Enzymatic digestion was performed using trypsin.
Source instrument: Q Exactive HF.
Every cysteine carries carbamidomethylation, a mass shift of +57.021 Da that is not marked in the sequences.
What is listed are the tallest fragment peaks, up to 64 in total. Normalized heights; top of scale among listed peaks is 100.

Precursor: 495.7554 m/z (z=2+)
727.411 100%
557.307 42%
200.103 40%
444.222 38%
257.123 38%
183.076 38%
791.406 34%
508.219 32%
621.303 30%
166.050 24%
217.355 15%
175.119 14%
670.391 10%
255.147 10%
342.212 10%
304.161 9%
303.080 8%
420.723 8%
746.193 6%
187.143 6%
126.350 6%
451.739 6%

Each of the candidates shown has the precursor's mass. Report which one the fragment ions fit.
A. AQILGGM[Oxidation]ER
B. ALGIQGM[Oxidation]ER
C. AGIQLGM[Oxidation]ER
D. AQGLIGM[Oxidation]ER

D = AQGLIGM[Oxidation]ER.

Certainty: high, 99%
Assigned peaks: 727.411 = y7-CH4SO, 557.307 = y5-CH4SO, 200.103 = b2, 444.222 = y4-CH4SO, 257.123 = b3, 183.076 = b2-NH3, 791.406 = y7, 508.219 = y4, 621.303 = y5, 175.119 = y1, 670.391 = y6-CH4SO, 304.161 = y2